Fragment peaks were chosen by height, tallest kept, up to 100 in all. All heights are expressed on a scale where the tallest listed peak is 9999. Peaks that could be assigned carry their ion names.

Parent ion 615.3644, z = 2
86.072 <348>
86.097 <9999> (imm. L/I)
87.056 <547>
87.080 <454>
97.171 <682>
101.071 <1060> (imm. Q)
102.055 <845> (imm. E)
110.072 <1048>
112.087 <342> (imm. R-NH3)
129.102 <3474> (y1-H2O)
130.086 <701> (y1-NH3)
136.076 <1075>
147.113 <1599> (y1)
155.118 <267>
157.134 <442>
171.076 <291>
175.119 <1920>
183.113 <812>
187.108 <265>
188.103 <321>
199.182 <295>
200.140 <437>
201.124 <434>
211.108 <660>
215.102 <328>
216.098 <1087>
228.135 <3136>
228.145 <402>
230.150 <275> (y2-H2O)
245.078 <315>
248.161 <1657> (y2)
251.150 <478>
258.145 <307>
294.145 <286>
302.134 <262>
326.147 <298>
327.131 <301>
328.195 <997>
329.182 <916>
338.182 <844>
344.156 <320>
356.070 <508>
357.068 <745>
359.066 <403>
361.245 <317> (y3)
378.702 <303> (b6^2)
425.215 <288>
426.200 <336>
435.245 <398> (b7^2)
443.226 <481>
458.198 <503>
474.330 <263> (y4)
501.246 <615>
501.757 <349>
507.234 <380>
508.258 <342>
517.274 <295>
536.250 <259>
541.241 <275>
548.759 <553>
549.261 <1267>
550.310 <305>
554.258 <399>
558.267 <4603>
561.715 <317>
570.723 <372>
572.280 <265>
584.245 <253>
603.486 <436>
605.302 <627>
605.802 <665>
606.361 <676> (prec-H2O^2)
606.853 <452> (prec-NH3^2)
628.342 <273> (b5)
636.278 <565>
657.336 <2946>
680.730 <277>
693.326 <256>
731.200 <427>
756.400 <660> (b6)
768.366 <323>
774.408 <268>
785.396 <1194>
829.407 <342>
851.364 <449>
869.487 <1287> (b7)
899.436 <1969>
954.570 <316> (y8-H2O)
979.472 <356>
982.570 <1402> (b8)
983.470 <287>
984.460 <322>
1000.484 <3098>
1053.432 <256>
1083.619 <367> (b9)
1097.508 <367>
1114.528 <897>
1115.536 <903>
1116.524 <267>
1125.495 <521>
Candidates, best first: {"TRLQEQLLTK": "99%"}
Mass error: +0.3 ppm
Bonds covered: 5 of 9
Order not fixed by the main ion series: T1-E5
Probable second peptide in the scan: INTNQVGYYR (2+), giving 175.119 is y1, 228.135 is b2, 329.182 is b3, 338.182 is y2, 443.226 is b4, 501.246 is y3, 558.267 is y4, 657.336 is y5, 785.396 is y6, 899.436 is y7, 1000.484 is y8, 1114.528 is y9

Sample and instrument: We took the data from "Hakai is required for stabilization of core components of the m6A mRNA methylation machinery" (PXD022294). Organism of origin: Drosophila melanogaster. The proteins underwent trypsin digestion. Instrument used: Q Exactive Plus. Fragmentation used: HCD.